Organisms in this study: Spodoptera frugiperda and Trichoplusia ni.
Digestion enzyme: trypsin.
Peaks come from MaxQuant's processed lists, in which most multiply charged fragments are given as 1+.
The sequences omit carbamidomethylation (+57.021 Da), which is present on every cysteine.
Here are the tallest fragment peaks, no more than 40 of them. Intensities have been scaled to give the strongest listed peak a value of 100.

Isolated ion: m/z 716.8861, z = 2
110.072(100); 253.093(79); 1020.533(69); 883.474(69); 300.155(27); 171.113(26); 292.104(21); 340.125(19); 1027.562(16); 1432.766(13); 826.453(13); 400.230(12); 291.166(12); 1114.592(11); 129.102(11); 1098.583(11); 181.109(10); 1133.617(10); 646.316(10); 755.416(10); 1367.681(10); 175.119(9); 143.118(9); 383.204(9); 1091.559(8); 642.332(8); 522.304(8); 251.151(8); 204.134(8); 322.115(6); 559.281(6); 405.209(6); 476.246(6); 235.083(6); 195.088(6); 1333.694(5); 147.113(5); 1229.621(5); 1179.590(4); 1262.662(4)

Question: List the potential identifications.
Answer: VAELHGALNQPQR
Estimated confidence: 0.99

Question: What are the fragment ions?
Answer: 110.07 [imm(H)]; 143.12 [a2]; 171.11 [b2]; 175.12 [y1]; 195.09 [int. HG]; 251.15 [int. LH]; 300.16 [b3]; 383.20 [y3-NH3]; 400.23 [y3]; 642.33 [y5]; 755.42 [y6]; 826.45 [y7]; 883.47 [y8]; 1020.53 [y9]; 1133.62 [y10]; 1262.66 [y11]; 1333.69 [y12]; 1432.77 [parent]